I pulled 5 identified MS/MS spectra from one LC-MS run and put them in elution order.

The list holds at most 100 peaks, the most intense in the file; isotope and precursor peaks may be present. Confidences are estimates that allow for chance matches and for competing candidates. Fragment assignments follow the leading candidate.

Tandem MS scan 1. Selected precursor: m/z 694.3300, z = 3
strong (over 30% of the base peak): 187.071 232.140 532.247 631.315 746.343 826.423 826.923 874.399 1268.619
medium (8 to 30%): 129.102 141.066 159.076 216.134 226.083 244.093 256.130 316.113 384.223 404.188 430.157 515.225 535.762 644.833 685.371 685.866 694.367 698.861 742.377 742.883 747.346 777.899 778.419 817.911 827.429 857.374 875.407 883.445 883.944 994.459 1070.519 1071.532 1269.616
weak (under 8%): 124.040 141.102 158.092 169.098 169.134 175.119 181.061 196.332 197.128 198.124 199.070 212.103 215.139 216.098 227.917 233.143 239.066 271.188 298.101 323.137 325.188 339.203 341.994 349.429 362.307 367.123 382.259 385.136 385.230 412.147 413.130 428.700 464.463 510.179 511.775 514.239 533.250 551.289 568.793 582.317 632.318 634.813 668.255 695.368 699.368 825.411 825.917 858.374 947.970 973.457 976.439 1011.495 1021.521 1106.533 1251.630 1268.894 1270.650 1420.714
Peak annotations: 175.119 = y1 | 232.140 = y2 | 404.188 = y4 | 532.247 = y5 | 631.315 = y6 | 746.343 = y7 | 874.399 = y8 | 1070.519 = y10 | 535.762 = y10(2+) | 1268.619 = y12 | 634.813 = y12(2+) | 698.861 = y13(2+) | 742.377 = y14(2+) | 777.899 = y15(2+) | 826.423 = y16(2+) | 883.445 = y17(2+) | 947.970 = y18(2+) | 187.071 = b2 | 316.113 = b3 | 430.157 = b4 | 158.092 = y1-NH3 | 514.239 = y5-H2O | 515.225 = y5-NH3 | 857.374 = y8-NH3 | 428.700 = y8-H2O(2+) | 817.911 = y16-NH3(2+) | 298.101 = b3-H2O | 412.147 = b4-H2O | 413.130 = b4-NH3 | 510.179 = b5-NH3 | 668.255 = b7-NH3 | 159.076 = a2 | 141.102 = internal PA-CO | 169.098 = internal PA | 169.134 = internal PV-CO | 197.128 = internal PV | 198.124 = internal SK-H2O | 212.103 = internal NP | 216.098 = internal EN-CO | 216.134 = internal SK | 226.083 = internal EN-H2O | 244.093 = internal EN | 256.130 = internal PAS | 325.188 = internal PVQ | 384.223 = internal PASK | 233.143 = y2 iso1 | 385.230 = internal PASK iso1 | 533.250 = y5 iso1 | 632.318 = y6 iso1 | 699.368 = y13(2+) iso1 | 742.883 = y14(2+) iso1 | 747.346 = y7 iso1 | 826.923 = y16(2+) iso1 | 827.429 = y16(2+) iso2 | 858.374 = y8-NH3 iso1 | 875.407 = y8 iso1 | 883.944 = y17(2+) iso1 | 1269.616 = y12 iso1
Peptide call: GEENPASKPTPVQDVQGDGR (90%)

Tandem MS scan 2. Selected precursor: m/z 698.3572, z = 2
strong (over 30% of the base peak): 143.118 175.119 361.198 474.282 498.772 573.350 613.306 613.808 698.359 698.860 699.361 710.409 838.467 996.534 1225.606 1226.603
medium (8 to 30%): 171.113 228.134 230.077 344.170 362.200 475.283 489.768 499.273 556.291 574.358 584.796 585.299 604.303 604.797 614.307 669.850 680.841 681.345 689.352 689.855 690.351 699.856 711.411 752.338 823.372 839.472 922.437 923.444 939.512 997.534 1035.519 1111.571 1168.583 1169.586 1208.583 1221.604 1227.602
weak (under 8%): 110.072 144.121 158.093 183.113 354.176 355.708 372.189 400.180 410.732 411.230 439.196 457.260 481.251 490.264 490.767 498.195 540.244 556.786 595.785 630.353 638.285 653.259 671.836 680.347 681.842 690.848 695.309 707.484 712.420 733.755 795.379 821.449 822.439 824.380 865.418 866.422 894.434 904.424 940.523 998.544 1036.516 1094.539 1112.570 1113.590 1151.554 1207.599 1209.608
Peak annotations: 175.119 = y1 | 361.198 = y2 | 474.282 = y3 | 573.350 = y4 | 710.409 = y5 | 838.467 = y6 | 939.512 = y7 | 996.534 = y8 | 498.772 = y8(2+) | 1111.571 = y9 | 556.291 = y9(2+) | 1168.583 = y10 | 584.796 = y10(2+) | 1225.606 = y11 | 613.306 = y11(2+) | 669.850 = y12(2+) | 171.113 = b2 | 228.134 = b3 | 400.180 = b5 | 823.372 = b9 | 922.437 = b10 | 1035.519 = b11 | 1221.604 = b12 | 158.093 = y1-NH3 | 344.170 = y2-NH3 | 457.260 = y3-NH3 | 821.449 = y6-NH3 | 489.768 = y8-H2O(2+) | 1094.539 = y9-NH3 | 1151.554 = y10-NH3 | 1207.599 = y11-H2O | 1208.583 = y11-NH3 | 604.303 = y11-H2O(2+) | 604.797 = y11-NH3(2+) | 439.196 = b6-H2O | 540.244 = b7-H2O | 904.424 = b10-H2O | 143.118 = a2 | 372.189 = a5 | 795.379 = a9 | 689.352 = precursor-H2O(2+) | 698.359 = precursor(2+) | 230.077 = internal GGD | 110.072 = imm. H | 144.121 = a2 iso1 | 362.200 = y2 iso1 | 475.283 = y3 iso1 | 499.273 = y8(2+) iso1 | 574.358 = y4 iso1 | 585.299 = y10(2+) iso1 | 613.808 = y11(2+) iso1 | 614.307 = y11(2+) iso2 | 689.855 = precursor-H2O(2+) iso1 | 690.351 = precursor-H2O(2+) iso2 | 690.848 = precursor-H2O(2+) iso3 | 698.860 = precursor(2+) iso1 | 699.361 = precursor(2+) iso2 | 711.411 = y5 iso1 | 712.420 = y5 iso2 | 824.380 = b9 iso1 | 839.472 = y6 iso1 | 923.444 = b10 iso1 | 940.523 = y7 iso1 | 997.534 = y8 iso1 | 998.544 = y8 iso2 | 1036.516 = b11 iso1 | 1112.570 = y9 iso1 | 1169.586 = y10 iso1 | 1226.603 = y11 iso1 | 1227.602 = y11 iso2
Peptide call: GIGGDGTQHVLWR (99%)

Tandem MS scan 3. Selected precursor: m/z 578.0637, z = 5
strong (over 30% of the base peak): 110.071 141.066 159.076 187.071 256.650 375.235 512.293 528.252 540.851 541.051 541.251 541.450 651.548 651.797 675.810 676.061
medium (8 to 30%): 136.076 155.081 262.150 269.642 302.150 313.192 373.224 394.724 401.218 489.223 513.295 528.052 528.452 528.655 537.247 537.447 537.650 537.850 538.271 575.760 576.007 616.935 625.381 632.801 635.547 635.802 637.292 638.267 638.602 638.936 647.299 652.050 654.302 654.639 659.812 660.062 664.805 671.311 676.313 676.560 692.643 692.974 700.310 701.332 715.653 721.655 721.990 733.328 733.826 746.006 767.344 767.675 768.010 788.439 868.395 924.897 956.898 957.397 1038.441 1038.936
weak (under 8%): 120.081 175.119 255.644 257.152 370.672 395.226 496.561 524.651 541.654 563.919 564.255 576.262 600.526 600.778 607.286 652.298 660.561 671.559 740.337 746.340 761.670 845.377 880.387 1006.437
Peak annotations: 175.119 = y1 | 262.150 = y2 | 375.235 = y3 | 512.293 = y4 | 256.650 = y4(2+) | 625.381 = y5 | 313.192 = y5(2+) | 788.439 = y6 | 394.724 = y6(2+) | 607.286 = y9(2+) | 664.805 = y10(2+) | 733.328 = y11(2+) | 489.223 = y11(3+) | 845.377 = y13(2+) | 563.919 = y13(3+) | 654.302 = y16(3+) | 692.643 = y17(3+) | 721.655 = y18(3+) | 767.344 = y19(3+) | 868.395 = y22(3+) | 540.851 = y23(5+) | 187.071 = b2 | 632.801 = y10-CH4SO(2+) | 701.332 = y11-CH4SO(2+) | 159.076 = a2 | 302.150 = internal PGF | 401.218 = internal PGFV | 110.071 = imm. H | 120.081 = imm. F | 136.076 = imm. Y | 257.152 = y4(2+) iso1 | 395.226 = y6(2+) iso1 | 513.295 = y4 iso1 | 541.051 = y23(5+) iso1 | 541.251 = y23(5+) iso2 | 541.450 = y23(5+) iso3 | 564.255 = y13(3+) iso1 | 654.639 = y16(3+) iso1 | 692.974 = y17(3+) iso1 | 721.990 = y18(3+) iso1 | 733.826 = y11(2+) iso1 | 767.675 = y19(3+) iso1 | 768.010 = y19(3+) iso2
Peptide call: ADPGFVHSDGTISHHDM[Oxidation]YDYLHLSR (99%)

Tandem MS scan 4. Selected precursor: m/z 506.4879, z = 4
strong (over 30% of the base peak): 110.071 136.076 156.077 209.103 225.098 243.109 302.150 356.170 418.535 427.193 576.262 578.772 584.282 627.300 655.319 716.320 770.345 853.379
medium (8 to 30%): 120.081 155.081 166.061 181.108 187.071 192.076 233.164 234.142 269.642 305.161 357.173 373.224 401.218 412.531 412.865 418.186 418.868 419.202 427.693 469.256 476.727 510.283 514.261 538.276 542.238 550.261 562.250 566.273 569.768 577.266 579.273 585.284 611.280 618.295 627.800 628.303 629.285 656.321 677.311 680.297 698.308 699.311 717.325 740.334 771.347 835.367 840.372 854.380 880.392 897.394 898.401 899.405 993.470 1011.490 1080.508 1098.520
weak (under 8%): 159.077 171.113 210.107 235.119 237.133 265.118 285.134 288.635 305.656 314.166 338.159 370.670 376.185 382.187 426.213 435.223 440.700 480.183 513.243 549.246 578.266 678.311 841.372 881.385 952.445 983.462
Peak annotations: 156.077 = y1 | 243.109 = y2 | 514.261 = y5 | 629.285 = y6 | 716.320 = y7 | 853.379 = y8 | 427.193 = y8(2+) | 285.134 = y8(3+) | 952.445 = y9 | 476.727 = y9(2+) | 550.261 = y10(2+) | 578.772 = y11(2+) | 627.300 = y12(2+) | 418.535 = y12(3+) | 209.103 = b2 | 356.170 = b3 | 469.256 = b4 | 584.282 = b5 | 655.319 = b6 | 770.345 = b7 | 225.098 = y2-H2O | 611.280 = y6-H2O | 698.308 = y7-H2O | 835.367 = y8-H2O | 418.186 = y8-H2O(2+) | 569.768 = y11-H2O(2+) | 618.295 = y12-H2O(2+) | 338.159 = b3-H2O | 566.273 = b5-H2O | 181.108 = a2 | 155.081 = internal PG | 159.077 = internal GT | 187.071 = internal DA | 237.133 = internal VH | 302.150 = internal PGF | 376.185 = internal FLD | 401.218 = internal PGFV | 513.243 = internal HFLD | 538.276 = internal PGFVH | 110.071 = imm. H | 120.081 = imm. F | 210.107 = b2 iso1 | 357.173 = b3 iso1 | 418.868 = y12(3+) iso1 | 419.202 = y12(3+) iso2 | 427.693 = y8(2+) iso1 | 579.273 = y11(2+) iso1 | 585.284 = b5 iso1 | 627.800 = y12(2+) iso1 | 628.303 = y12(2+) iso2 | 656.321 = b6 iso1 | 699.311 = y7-H2O iso1 | 717.325 = y7 iso1 | 771.347 = b7 iso1 | 854.380 = y8 iso1
Peptide call: AHFLDADPGFVHSDGTISH (99%)

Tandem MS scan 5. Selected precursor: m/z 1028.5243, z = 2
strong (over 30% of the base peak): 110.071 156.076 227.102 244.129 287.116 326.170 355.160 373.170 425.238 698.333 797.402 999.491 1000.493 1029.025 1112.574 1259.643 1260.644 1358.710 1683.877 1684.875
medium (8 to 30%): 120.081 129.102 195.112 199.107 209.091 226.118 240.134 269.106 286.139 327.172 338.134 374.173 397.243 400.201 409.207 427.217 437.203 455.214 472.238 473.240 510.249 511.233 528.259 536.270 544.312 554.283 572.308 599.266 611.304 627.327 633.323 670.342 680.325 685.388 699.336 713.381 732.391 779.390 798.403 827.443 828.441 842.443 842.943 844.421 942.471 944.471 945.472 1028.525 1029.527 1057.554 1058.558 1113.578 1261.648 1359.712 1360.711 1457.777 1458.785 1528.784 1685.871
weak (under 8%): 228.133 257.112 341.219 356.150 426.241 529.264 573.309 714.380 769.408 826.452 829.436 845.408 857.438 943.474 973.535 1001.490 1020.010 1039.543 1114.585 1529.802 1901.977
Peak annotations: 156.076 = y1 | 287.116 = y2 | 400.201 = y3 | 528.259 = y4 | 627.327 = y5 | 827.443 = y7 | 942.471 = y8 | 999.491 = y9 | 1112.574 = y10 | 1259.643 = y11 | 1358.710 = y12 | 1457.777 = y13 | 1683.877 = y15 | 842.443 = y15(2+) | 244.129 = b2 | 373.170 = b3 | 599.266 = b5 | 698.333 = b6 | 797.402 = b7 | 944.471 = b8 | 1057.554 = b9 | 1528.784 = b14 | 269.106 = y2-H2O | 510.249 = y4-H2O | 511.233 = y4-NH3 | 226.118 = b2-H2O | 227.102 = b2-NH3 | 355.160 = b3-H2O | 680.325 = b6-H2O | 779.390 = b7-H2O | 1039.543 = b9-H2O | 670.342 = a6 | 769.408 = a7 | 1020.010 = precursor-NH3(2+) | 1028.525 = precursor(2+) | 228.133 = internal VQ | 286.139 = internal IGD | 326.170 = internal PEV | 341.219 = internal LVQ | 425.238 = internal PEVV | 455.214 = internal EPEV | 572.308 = internal PEVVF | 685.388 = internal PEVVFI | 110.071 = imm. H | 120.081 = imm. F | 327.172 = internal PEV iso1 | 374.173 = b3 iso1 | 426.241 = internal PEVV iso1 | 529.264 = y4 iso1 | 573.309 = internal PEVVF iso1 | 699.336 = b6 iso1 | 798.403 = b7 iso1 | 828.441 = y7 iso1 | 842.943 = y15(2+) iso1 | 943.474 = y8 iso1 | 945.472 = b8 iso1 | 1000.493 = y9 iso1 | 1001.490 = y9 iso2 | 1029.025 = precursor(2+) iso1 | 1029.527 = precursor(2+) iso2 | 1058.558 = b9 iso1 | 1113.578 = y10 iso1 | 1114.585 = y10 iso2 | 1260.644 = y11 iso1 | 1261.648 = y11 iso2 | 1359.712 = y12 iso1 | 1360.711 = y12 iso2 | 1458.785 = y13 iso1 | 1684.875 = y15 iso1 | 1685.871 = y15 iso2
Peptide call: DKEPEVVFIGDSLVQLMH (99%)

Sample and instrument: organism=Homo sapiens. The technique used to fragment the peptides was HCD.